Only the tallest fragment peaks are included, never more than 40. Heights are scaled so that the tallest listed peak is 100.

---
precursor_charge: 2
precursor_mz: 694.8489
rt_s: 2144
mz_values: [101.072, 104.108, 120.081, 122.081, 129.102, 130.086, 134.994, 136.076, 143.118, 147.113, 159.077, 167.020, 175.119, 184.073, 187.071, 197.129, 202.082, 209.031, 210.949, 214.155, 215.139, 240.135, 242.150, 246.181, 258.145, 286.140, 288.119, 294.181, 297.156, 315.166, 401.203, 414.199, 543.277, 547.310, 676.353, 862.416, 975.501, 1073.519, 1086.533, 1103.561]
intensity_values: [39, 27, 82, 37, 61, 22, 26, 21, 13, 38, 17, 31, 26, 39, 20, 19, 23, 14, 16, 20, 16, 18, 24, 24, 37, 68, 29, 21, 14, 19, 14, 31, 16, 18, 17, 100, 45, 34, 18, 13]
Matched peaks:
147.113 y1 +K
246.181 y2 +V
547.310 y5 +TAE
676.353 y6 +E
862.416 y8 +GE
975.501 y9 +I
1103.561 y10 +Q
286.140 b3 +DGI
414.199 b4 +Q
129.102 y1-H2O
130.086 y1-NH3
1086.533 y10-NH3
543.277 y10-H2O^2+
258.145 a3
401.203 int(TAEV)
101.072 imm(Q)
Call: DGIQIGEETAEVK
Reliability: 0.99
PTMs: none | Monoisotopic mass: 1387.6831 Da | Precursor mass error: +0.1 ppm | Bond coverage: 7 of 12 | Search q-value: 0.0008 | Observed mass: 1387.683 Da

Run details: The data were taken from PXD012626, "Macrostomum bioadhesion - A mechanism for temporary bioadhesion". The sample was taken from Macrostomum lignano. Sample conditions: strain: DV1. Digestion of the proteins employed trypsin. Spectra from Q Exactive, fragmentation method HCD.